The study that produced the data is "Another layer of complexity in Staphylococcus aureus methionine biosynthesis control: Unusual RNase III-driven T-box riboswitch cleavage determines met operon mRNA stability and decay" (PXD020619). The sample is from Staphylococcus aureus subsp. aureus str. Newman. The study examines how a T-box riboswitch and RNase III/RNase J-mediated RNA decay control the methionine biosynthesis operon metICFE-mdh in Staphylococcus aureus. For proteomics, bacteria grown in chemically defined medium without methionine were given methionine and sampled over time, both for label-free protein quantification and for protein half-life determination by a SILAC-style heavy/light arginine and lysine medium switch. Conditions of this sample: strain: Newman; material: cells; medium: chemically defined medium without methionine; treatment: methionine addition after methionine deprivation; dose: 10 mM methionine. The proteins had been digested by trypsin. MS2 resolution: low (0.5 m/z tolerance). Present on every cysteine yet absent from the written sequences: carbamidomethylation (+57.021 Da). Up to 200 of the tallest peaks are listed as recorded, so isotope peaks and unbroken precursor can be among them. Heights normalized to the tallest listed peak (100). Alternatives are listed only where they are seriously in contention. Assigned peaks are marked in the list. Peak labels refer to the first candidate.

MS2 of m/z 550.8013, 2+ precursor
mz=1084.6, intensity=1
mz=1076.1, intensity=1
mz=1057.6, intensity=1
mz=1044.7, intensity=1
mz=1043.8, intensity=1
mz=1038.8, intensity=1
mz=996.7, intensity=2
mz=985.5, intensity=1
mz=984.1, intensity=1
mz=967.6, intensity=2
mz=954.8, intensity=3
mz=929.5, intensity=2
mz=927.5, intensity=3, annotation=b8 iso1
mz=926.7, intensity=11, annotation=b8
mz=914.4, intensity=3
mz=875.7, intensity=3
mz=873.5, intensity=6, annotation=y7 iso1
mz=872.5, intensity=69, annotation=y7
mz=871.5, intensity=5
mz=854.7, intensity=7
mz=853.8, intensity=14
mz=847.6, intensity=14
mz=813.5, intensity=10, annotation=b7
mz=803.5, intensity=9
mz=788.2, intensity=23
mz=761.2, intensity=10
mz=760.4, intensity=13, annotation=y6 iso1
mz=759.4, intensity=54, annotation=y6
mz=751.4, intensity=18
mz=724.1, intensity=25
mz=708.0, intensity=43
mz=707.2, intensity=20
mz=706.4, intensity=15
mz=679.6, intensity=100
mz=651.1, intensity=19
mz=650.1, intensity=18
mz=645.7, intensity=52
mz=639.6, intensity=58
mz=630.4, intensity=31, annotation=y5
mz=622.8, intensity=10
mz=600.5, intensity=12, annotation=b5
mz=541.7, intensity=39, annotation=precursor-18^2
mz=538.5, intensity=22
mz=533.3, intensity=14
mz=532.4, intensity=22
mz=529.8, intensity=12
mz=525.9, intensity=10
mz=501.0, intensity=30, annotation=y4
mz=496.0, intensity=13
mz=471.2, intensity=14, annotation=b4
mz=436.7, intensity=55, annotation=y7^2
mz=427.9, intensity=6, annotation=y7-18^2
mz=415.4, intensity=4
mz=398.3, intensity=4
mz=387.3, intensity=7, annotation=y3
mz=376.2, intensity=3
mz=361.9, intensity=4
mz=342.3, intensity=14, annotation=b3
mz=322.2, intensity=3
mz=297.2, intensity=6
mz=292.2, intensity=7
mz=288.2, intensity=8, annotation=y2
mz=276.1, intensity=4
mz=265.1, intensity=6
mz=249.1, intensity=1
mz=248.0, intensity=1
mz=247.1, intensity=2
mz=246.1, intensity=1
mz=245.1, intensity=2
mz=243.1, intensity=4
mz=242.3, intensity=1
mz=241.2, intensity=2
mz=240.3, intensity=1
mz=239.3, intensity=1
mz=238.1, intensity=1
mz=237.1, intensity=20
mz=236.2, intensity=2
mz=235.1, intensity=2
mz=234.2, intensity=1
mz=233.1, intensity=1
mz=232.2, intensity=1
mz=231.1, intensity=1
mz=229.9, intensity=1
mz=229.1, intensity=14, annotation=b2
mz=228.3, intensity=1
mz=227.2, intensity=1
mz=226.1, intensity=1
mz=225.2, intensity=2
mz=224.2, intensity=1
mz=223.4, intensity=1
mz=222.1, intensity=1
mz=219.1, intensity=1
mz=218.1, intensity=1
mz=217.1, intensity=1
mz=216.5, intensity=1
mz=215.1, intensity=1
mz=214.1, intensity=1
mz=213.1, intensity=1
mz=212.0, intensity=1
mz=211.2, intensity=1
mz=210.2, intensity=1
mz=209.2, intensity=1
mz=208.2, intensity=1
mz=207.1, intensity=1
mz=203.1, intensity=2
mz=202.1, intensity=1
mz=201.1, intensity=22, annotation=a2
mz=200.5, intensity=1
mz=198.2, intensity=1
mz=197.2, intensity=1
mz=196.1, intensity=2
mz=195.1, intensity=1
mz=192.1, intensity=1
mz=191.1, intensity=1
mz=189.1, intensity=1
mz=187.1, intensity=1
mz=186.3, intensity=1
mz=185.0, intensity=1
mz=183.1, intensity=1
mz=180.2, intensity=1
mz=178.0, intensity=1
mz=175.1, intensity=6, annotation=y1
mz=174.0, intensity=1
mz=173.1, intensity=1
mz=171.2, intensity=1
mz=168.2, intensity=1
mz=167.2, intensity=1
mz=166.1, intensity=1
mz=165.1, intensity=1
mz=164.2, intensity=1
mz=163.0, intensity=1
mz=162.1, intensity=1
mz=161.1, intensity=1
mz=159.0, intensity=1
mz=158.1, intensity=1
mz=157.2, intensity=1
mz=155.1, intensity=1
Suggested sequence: DILEENVIR (99%)
Mods: none | Molecular formula: C47H81N13O17 | Calculated mass: 1099.5873 Da | Matched intensity: 38% | Precursor neutral mass: 1099.588 Da